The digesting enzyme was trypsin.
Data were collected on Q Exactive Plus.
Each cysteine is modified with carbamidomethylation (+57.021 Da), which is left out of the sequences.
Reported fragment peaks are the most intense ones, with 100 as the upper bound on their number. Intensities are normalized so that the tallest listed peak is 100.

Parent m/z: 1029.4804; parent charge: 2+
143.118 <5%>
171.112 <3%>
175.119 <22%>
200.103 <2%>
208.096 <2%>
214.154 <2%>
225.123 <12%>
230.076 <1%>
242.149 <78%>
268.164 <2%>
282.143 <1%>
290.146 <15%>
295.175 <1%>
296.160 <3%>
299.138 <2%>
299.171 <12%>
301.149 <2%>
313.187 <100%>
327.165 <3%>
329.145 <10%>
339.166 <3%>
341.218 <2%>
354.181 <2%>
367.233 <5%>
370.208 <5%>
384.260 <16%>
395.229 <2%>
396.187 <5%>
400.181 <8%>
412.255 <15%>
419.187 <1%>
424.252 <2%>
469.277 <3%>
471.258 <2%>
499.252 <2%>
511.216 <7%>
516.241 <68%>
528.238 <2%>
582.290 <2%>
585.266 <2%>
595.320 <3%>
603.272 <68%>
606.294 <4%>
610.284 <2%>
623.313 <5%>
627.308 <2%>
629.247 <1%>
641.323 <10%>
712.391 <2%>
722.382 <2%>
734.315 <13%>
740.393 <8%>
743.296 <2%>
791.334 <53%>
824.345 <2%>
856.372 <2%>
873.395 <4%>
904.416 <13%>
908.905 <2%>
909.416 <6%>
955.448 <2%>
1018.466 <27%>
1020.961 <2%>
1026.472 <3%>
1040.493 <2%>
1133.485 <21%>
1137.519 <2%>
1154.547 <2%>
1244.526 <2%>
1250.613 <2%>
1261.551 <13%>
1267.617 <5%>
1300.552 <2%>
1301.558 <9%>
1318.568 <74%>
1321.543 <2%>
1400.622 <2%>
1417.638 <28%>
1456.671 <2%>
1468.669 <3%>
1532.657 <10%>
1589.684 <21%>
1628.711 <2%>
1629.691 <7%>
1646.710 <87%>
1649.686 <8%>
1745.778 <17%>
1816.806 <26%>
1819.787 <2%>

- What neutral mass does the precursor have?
  Take the m/z, subtract 1.00728, multiply what remains by 2, and you get 2056.946 Da.

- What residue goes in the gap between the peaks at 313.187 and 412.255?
  Between the peaks lies a gap of 99.068, matching valine (V), for which the residue mass is 99.068.

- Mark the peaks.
  - int(AV-CO), 143.118
- int(AV), 171.112
- y1, 175.119
- int(QA), 200.103
- a2, 214.154
- b2-NH3, 225.123
- int(DN), 230.076
- b2, 242.149
- y2, 290.146
- b3-H2O, 295.175
- b3-NH3, 296.160
- int(QAV), 299.171
- b3, 313.187
- int(VGGD), 329.145
- a4, 384.260
- b4-NH3, 395.229
- int(DVGQ), 400.181
- b4, 412.255
- y3, 419.187
- b5, 469.277
- y4, 516.241
- y5-H2O, 585.266
- y5, 603.272
- b7-H2O, 623.313
- b7, 641.323
- b8-H2O, 722.382
- y6, 734.315
- b8, 740.393
- y7, 791.334
- y17^2, 873.395
- y8, 904.416
- y18^2, 908.905
- y9, 1018.466
- prec-NH3^2, 1020.961
- b11, 1040.493
- y10, 1133.485
- b12-NH3, 1137.519
- b12, 1154.547
- y11-NH3, 1244.526
- b13-NH3, 1250.613
- y11, 1261.551
- b13, 1267.617
- y12-H2O, 1300.552
- y12-NH3, 1301.558
- y12, 1318.568
- y13-NH3, 1400.622
- y13, 1417.638
- y14, 1532.657
- y15, 1589.684
- y16-H2O, 1628.711
- y16-NH3, 1629.691
- y16, 1646.710
- y17, 1745.778
- y18, 1816.806

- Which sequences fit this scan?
  * LQAVGGDVGQDNLGMSPEDR (99%)

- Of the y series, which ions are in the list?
  y1, y2, y3, y4, y5, y6, y7, y8, y9, y10, y11, y12, y13, y14, y15, y16, y17 and y18.

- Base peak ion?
  What appears at m/z 313.187 is b3, namely the first 3 residues (LQA), charge 1+.

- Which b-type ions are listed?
  b2, b3, b4, b5, b7, b8, b11, b12 and b13.